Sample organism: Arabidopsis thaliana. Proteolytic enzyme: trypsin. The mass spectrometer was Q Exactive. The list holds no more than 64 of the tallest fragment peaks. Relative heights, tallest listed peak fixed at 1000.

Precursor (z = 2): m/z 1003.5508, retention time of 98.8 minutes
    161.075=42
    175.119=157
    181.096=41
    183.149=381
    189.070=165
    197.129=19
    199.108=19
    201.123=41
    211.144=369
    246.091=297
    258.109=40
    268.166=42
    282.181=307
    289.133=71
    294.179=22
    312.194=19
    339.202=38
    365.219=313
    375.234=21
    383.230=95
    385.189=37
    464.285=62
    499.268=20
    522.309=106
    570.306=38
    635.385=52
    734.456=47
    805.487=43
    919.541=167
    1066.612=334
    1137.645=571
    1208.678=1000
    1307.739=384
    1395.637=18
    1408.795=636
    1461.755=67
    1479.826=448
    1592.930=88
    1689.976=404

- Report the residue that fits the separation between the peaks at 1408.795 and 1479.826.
  Gap of 71.031 observed, consistent with residue mass 71.037 for alanine (A).

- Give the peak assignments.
  m/z 175.119: y1
m/z 375.234: y3
m/z 522.309: y4
m/z 635.385: y5
m/z 734.456: y6
m/z 805.487: y7
m/z 919.541: y8
m/z 1066.612: y9
m/z 1137.645: y10
m/z 1208.678: y11
m/z 1307.739: y12
m/z 1408.795: y13
m/z 1479.826: y14
m/z 1592.930: y15
m/z 1689.976: y16
m/z 189.070: b2
m/z 246.091: b3
m/z 161.075: a2
m/z 183.149: PL-CO internal
m/z 201.123: TV internal
m/z 211.144: PL internal
m/z 282.181: APL internal
m/z 339.202: GAPL internal
m/z 383.230: PLAT internal

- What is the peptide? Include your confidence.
  GMGAPLATVAAFNAVLFTVR (0.99)